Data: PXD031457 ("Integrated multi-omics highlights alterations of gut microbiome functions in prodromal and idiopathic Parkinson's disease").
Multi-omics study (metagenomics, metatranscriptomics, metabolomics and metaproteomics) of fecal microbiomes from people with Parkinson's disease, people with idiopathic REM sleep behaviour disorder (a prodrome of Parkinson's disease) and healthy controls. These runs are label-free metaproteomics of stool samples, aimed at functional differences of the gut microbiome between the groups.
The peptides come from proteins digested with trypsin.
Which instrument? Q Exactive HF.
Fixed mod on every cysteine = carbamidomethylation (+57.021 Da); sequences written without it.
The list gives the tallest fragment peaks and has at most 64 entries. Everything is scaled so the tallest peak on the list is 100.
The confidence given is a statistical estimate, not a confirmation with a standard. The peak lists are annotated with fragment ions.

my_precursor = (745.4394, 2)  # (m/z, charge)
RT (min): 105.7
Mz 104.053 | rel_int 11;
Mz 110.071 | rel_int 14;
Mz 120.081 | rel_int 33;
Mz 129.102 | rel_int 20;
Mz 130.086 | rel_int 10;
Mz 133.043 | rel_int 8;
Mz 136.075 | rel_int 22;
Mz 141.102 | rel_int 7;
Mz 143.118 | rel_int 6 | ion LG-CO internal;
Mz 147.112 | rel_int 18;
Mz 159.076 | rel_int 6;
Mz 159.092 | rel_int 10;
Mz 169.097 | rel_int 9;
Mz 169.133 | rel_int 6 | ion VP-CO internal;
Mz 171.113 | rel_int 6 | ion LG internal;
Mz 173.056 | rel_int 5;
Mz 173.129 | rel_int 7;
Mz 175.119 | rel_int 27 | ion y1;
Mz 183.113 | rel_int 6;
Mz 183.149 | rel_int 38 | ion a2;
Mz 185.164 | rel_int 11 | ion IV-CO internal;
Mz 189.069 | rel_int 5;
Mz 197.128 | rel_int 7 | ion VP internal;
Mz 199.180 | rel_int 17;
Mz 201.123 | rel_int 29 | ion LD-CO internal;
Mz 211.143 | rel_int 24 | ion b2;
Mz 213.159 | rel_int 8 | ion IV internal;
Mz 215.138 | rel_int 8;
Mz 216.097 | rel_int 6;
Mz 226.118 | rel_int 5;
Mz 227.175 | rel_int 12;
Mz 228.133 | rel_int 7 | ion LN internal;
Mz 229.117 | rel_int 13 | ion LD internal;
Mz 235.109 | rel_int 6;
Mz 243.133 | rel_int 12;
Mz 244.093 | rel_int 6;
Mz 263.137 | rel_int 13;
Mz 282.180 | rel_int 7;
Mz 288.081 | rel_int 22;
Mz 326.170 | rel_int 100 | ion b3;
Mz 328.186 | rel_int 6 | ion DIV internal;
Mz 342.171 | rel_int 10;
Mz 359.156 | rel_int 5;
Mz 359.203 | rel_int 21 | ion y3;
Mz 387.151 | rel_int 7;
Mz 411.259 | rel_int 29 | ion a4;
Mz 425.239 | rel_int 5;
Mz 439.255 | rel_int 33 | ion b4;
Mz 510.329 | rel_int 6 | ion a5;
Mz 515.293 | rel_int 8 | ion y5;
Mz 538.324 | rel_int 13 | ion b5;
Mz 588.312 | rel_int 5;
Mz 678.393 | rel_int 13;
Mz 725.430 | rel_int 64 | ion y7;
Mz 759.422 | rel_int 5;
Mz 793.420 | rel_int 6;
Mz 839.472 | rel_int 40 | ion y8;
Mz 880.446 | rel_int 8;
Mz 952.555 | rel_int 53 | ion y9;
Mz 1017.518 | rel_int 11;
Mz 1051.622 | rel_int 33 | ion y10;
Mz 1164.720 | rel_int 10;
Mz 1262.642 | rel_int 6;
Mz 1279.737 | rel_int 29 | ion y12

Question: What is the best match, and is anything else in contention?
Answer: PLDIVLNPLGVPSR [99%]